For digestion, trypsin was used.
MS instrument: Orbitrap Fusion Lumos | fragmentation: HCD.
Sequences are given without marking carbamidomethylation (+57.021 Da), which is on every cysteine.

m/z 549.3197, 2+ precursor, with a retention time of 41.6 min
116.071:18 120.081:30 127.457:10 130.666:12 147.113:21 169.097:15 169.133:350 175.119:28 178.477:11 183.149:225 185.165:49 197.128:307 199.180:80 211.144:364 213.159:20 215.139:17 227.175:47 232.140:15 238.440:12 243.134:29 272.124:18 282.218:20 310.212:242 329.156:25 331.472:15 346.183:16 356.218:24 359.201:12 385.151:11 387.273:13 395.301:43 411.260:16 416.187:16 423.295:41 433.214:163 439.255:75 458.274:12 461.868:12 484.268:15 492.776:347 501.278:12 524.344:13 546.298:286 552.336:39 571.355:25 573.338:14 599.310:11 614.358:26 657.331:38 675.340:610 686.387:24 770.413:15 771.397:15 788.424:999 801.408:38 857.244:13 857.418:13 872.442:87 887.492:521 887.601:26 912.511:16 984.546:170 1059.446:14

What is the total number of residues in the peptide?
Residues: 10.

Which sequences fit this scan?
LPVIELSNGR [high, 99%]

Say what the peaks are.
169.133 [internal PV-CO], 175.119 [y1], 183.149 [a2], 185.165 [internal VI-CO], 197.128 [internal PV], 211.144 [b2], 213.159 [internal VI], 215.139 [internal IE-CO], 232.140 [y2], 243.134 [internal IE], 282.218 [a3], 310.212 [b3], 329.156 [y3-NH3], 346.183 [y3], 356.218 [internal IEL], 395.301 [a4], 416.187 [y4-NH3], 423.295 [b4], 433.214 [y4], 439.255 [internal PVIE], 492.776 [y9²⁺], 524.344 [a5], 546.298 [y5], 552.336 [b5], 657.331 [y6-H2O], 675.340 [y6], 770.413 [y7-H2O], 771.397 [y7-NH3], 788.424 [y7], 887.492 [y8], 984.546 [y9]

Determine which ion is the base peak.
For m/z 788.424, the assignment is y7: the last 7 residues (IELSNGR), charge 1+.

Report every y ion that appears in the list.
y1, y2, y3, y4, y5, y6, y7, y8 and y9.

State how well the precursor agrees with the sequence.
The error is +0.7 ppm relative to the theoretical m/z of 549.3193.

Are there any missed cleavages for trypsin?
Zero missed sites.